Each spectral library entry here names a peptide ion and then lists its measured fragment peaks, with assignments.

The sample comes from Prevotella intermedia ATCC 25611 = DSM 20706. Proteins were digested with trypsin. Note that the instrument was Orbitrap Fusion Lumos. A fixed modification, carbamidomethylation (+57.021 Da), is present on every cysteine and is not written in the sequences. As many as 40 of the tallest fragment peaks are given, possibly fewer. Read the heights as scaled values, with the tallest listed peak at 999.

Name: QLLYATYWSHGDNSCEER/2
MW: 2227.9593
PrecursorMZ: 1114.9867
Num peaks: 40
136.075 340 immonium Y
175.119 188 y1
196.145 86
197.128 138
214.155 381 a2
224.139 133 b2-H2O
242.150 493 b2
304.162 214 y2
318.145 136
337.224 180 b3-H2O
338.207 179 b3-NH3
355.234 490 b3
501.271 217 b4-NH3
544.314 86
552.213 106 y9^2
593.235 84 y4
655.345 182
673.358 106 b6-NH3
680.268 130 y5
770.299 120 y12^2
794.309 600 y6
856.344 91 y14^2
894.993 117
937.871 150 y15^2
966.357 678 y8
994.412 146 y16^2
1086.390 90 y9-NH3
1097.464 128
1103.416 683 y9
1105.979 210 precursor-H2O^2
1106.478 562 precursor-NH3^2
1173.425 100 y10-NH3
1190.447 999 y10
1338.583 158
1376.526 839 y11
1539.587 475 y12
1623.620 85 y13-NH3
1640.638 436 y13
1711.674 383 y14
1874.737 242 y15
Chance of being right: 0.99

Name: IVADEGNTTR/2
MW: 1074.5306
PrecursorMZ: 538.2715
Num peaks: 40
84.081 146
86.097 265 immonium L/I
110.072 105
120.081 79
129.103 999
130.087 43
147.113 145
171.113 45
175.119 54 y1
185.166 403 a2
186.125 103
201.088 119
213.161 158 b2
236.391 44
275.210 144
276.171 60 y2
288.205 216
333.195 49
373.686 48
404.228 95
422.279 154
460.736 61
469.232 59
473.233 55
492.199 69
506.742 54
520.282 50
541.289 46
548.284 130 y5
658.257 48
677.327 134 y6
694.355 48
729.360 59
743.435 349
792.352 115 y7
808.402 101
812.395 46
863.391 699 y8
876.392 47
962.459 102 y9
Chance of being right: 0.99

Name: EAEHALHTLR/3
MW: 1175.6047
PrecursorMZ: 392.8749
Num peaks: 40
84.044 96 immonium E-H2O
86.096 89 immonium L/I
102.054 309 a1
110.071 999 immonium H
147.112 85
155.081 327
157.133 82
173.092 201 a2
175.118 340 y1
183.076 134 b2-H2O
209.103 170 int HA
221.103 168
226.118 151
249.098 175 int EH-H2O
254.653 254 y4-H2O^2
262.139 171
263.658 388 y4^2
267.108 144 int EH
277.164 182
288.203 238 y2
314.175 133
320.135 129 int AEH-H2O
338.146 138 int AEH
355.719 105 y6^2
371.685 193
380.868 276
386.871 127 precursor-H2O^3
389.250 744 y3
421.182 162
424.248 283 y7^2
449.177 347 b4-H2O
479.763 89 y8-H2O^2
508.298 128 y4-H2O
520.214 416 b5-H2O
526.309 387 y4
561.287 132
633.297 156 b6-H2O
639.393 339 y5
672.319 91
710.430 396 y6
Chance of being right: 0.99

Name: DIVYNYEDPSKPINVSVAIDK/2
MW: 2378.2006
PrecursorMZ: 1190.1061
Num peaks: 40
129.102 173 y1-H2O
136.076 141 immonium Y
147.113 171 y1
201.123 457 a2
229.118 999 b2
262.140 503 y2
278.114 340 int YN
313.187 326 int PSK
325.187 146 int PIN
328.187 993 b3
375.224 291 y3
377.182 168 int VYN
408.140 96 int YED
424.256 151 int PINV
446.261 594 y4
491.250 190 b4
522.183 123 int NYED
545.330 165 y5
588.267 115 b5-NH3
592.347 116
605.294 155 b5
632.362 375 y6
681.394 112
684.399 95 y13^2
685.247 193
731.430 101 y7
736.435 175
768.357 232 b6
823.468 95
845.473 179 y8
922.538 134
944.986 114 y17^2
993.573 143
1026.517 163 y18^2
1055.610 824 y10
1106.656 95
1221.683 129
1367.789 832 y13
1482.815 164 y14
1611.857 103 y15
Chance of being right: 0.99

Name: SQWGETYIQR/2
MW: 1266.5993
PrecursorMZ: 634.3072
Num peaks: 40
105.066 222
130.065 23
159.091 208 immonium W
164.034 19
170.060 21
171.076 14
175.119 68 y1
181.061 143
187.071 12 int GE
188.103 39 a2
198.087 25 b2-H2O
199.071 84 b2-NH3
216.098 567 b2
227.081 19
244.108 26 int WG
286.151 29 y2-NH3
303.178 89 y2
356.124 22
357.156 19
373.151 26 int WGE
385.151 13 b3-NH3
399.235 15 y3-NH3
402.177 38 b3
416.262 89 y3
459.199 28 b4
509.243 23
518.249 58 y8-NH3^2
526.761 21 y8^2
579.325 116 y4
581.785 43 y9-H2O^2
680.372 269 y5
791.402 15 y6-H2O
809.414 156 y6
848.425 34 y7-H2O
849.418 25
866.436 763 y7
1034.504 29 y8-H2O
1035.495 36 y8-NH3
1052.514 999 y8
1163.545 43 y9-NH3
Chance of being right: 0.99